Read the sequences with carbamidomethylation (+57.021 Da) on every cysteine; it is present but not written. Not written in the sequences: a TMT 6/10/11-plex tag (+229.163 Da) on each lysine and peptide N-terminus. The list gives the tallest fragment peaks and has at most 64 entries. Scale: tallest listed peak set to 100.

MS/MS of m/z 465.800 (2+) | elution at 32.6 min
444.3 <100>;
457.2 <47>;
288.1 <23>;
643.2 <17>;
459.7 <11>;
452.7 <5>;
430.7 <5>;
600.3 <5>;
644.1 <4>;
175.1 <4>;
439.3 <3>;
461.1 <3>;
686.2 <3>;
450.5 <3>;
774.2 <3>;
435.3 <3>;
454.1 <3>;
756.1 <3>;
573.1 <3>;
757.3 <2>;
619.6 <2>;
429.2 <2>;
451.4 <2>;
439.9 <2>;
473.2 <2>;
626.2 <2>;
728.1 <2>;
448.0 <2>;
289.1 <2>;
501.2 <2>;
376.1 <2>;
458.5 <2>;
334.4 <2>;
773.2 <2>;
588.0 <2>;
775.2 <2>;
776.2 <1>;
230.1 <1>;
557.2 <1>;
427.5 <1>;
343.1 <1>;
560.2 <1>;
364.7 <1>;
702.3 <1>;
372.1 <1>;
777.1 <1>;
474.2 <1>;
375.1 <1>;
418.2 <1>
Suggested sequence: LSGVGLR (0.70)
Annotated peaks: 175.1 y1, 288.1 y2, 444.3 y4, 457.2 prec-H2O++, 643.2 b5, 644.1 b5 13C

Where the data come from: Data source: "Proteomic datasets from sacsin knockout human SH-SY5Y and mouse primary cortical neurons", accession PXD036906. The sample was sourced from Mus musculus. Proteins were subjected to digestion with trypsin. Fragmentation by CID. Low-resolution MS/MS; allow 0.5 m/z on fragment masses.